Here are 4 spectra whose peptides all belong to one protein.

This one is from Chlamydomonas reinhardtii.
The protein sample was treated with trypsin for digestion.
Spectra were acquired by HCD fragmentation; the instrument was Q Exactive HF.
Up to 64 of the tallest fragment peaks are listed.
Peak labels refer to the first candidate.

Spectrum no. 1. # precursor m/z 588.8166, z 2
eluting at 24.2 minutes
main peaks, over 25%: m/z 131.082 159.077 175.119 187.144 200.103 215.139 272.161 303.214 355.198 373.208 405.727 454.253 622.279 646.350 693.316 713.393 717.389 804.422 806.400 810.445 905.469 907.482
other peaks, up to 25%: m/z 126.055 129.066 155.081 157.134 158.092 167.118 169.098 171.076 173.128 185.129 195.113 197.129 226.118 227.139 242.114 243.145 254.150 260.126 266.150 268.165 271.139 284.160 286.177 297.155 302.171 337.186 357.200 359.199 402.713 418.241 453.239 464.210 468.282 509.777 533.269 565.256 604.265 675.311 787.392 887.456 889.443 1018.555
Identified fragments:
m/z 175.119: y(1) +R
m/z 303.214: y(2) +K
m/z 418.241: y(3) +D
m/z 533.269: y(4) +D
m/z 646.350: y(5) +L
m/z 717.389: y(6) +A
m/z 359.199: y(6)(2+)
m/z 804.422: y(7) +S
m/z 402.713: y(7)(2+)
m/z 905.469: y(8) +T
m/z 453.239: y(8)(2+)
m/z 1018.555: y(9) +L
m/z 509.777: y(9)(2+)
m/z 159.077: b(2) +SA
m/z 272.161: b(3) +L
m/z 373.208: b(4) +T
m/z 158.092: y(1)-NH3
m/z 787.392: y(7)-NH3
m/z 887.456: y(8)-H2O
m/z 254.150: b(3)-H2O
m/z 355.198: b(4)-H2O
m/z 131.082: a(2)
m/z 157.134: internal-AL-CO
m/z 185.129: internal-AL
m/z 187.144: internal-LT-CO
m/z 197.129: internal-LT-H2O
m/z 215.139: internal-LT
m/z 242.114: internal-TSA-H2O
m/z 260.126: internal-TSA
m/z 268.165: internal-ALT-H2O
m/z 284.160: internal-LTS-H2O
m/z 286.177: internal-ALT
m/z 302.171: internal-LTS
Assignment: SALTSALDDKR
Chance of being right: 0.99
Alternative assignments: nothing close
Probably mixed in: ASITLAGTSSDR, 2+, precursor 589.81. Ions: y(4) 464.210, y(5) 565.256, y(6) 622.279, y(7) 693.316, y(8) 806.400

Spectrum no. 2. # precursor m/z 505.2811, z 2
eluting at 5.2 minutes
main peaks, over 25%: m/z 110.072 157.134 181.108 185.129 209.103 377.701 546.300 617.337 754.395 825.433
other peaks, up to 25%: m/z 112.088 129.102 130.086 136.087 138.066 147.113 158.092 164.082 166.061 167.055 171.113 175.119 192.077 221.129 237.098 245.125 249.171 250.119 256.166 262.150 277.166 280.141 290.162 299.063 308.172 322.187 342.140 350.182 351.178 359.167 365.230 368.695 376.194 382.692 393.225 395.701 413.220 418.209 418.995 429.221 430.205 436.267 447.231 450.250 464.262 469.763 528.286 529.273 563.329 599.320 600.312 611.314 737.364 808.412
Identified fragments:
m/z 175.119: y(1) +R
m/z 262.150: y(2) +S
m/z 376.194: y(3) +N
m/z 447.231: y(4) +A
m/z 546.300: y(5) +V
m/z 617.337: y(6) +A
m/z 754.395: y(7) +H
m/z 377.701: y(7)(2+)
m/z 825.433: y(8) +A
m/z 413.220: y(8)(2+)
m/z 469.763: y(9)(2+) +I
m/z 185.129: b(2) +AI
m/z 256.166: b(3) +A
m/z 393.225: b(4) +H
m/z 464.262: b(5) +A
m/z 563.329: b(6) +V
m/z 158.092: y(1)-NH3
m/z 245.125: y(2)-NH3
m/z 359.167: y(3)-NH3
m/z 429.221: y(4)-H2O
m/z 430.205: y(4)-NH3
m/z 528.286: y(5)-H2O
m/z 529.273: y(5)-NH3
m/z 600.312: y(6)-NH3
m/z 737.364: y(7)-NH3
m/z 368.695: y(7)-H2O(2+)
m/z 808.412: y(8)-NH3
m/z 157.134: a(2)
m/z 365.230: a(4)
m/z 436.267: a(5)
m/z 171.113: internal-AV
m/z 181.108: internal-AH-CO
m/z 209.103: internal-AH
m/z 280.141: internal-AHA
m/z 308.172: internal-HAV
m/z 322.187: internal-IAH
m/z 110.072: Imm-H
m/z 112.088: Imm-R-NH3
Assignment: AIAHAVANSR
Chance of being right: 0.99
Alternative assignments: nothing close

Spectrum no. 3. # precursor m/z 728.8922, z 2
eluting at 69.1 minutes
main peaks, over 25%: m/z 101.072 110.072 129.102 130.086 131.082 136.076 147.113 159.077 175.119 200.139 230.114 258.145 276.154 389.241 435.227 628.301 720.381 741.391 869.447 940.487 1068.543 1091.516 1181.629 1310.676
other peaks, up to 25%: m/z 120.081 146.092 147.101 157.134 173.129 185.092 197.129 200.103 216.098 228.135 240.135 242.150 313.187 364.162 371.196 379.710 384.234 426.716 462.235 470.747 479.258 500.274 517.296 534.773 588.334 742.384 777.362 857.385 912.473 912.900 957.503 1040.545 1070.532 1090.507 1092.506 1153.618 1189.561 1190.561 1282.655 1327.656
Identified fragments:
m/z 147.113: y(1) +K
m/z 276.154: y(2) +E
m/z 389.241: y(3) +L
m/z 517.296: y(4) +Q
m/z 588.334: y(5) +A
m/z 228.135: b(2) +NL
m/z 384.234: b(3) +R
m/z 628.301: b(5) +ED
m/z 741.391: b(6) +L
m/z 371.196: b(6)(2+)
m/z 869.447: b(7) +Q
m/z 435.227: b(7)(2+)
m/z 940.487: b(8) +A
m/z 470.747: b(8)(2+)
m/z 1068.543: b(9) +Q
m/z 534.773: b(9)(2+)
m/z 1181.629: b(10) +L
m/z 1310.676: b(11) +E
m/z 129.102: y(1)-H2O
m/z 130.086: y(1)-NH3
m/z 258.145: y(2)-H2O
m/z 500.274: y(4)-NH3
m/z 426.716: b(7)-NH3(2+)
m/z 462.235: b(8)-NH3(2+)
m/z 200.139: a(2)
m/z 1040.545: a(9)
m/z 720.381: precursor-NH3(2+)
m/z 200.103: internal-QA
m/z 242.150: internal-LQ
m/z 313.187: internal-LQA
m/z 101.072: Imm-Q
Assignment: NLREDLQAQLEK
Chance of being right: 0.99
Alternative assignments: nothing close

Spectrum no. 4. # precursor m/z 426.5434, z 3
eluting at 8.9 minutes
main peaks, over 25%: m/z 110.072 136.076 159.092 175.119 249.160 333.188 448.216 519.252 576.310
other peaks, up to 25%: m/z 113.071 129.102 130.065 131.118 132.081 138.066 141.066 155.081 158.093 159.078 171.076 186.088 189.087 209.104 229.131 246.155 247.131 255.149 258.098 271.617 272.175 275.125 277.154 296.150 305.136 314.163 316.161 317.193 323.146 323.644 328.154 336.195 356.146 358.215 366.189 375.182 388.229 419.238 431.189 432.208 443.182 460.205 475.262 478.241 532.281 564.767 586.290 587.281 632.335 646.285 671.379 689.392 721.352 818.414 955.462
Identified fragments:
m/z 175.119: y(1) +R
m/z 246.155: y(2) +A
m/z 333.188: y(3) +S
m/z 448.216: y(4) +D
m/z 519.252: y(5) +A
m/z 632.335: y(6) +L
m/z 818.414: y(7) +W
m/z 478.241: y(8)(2+) +H
m/z 186.088: b(2) +NA
m/z 323.146: b(3) +H
m/z 460.205: b(4) +H
m/z 646.285: b(5) +W
m/z 323.644: b(5)(2+)
m/z 229.131: y(2)-NH3
m/z 316.161: y(3)-NH3
m/z 431.189: y(4)-NH3
m/z 305.136: b(3)-H2O
m/z 443.182: b(4)-NH3
m/z 158.093: a(2)
m/z 432.208: a(4)
m/z 141.066: internal-SA-H2O
m/z 159.078: internal-SA
m/z 209.104: internal-AH
m/z 247.131: internal-HH-CO
m/z 275.125: internal-HH
m/z 110.072: Imm-H
m/z 159.092: Imm-W
Assignment: NAHHWLADSAR
Chance of being right: 0.99
Alternative assignments: nothing close

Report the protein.
Tektin (CHLREDRAFT_24358, A8J8F6).

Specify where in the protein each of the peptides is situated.
NAHHWLADSAR (250-260), AIAHAVANSR (264-273), NLREDLQAQLEK (296-307), SALTSALDDKR (320-330).

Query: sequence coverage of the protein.
A total of 44 of 482 residues (9%).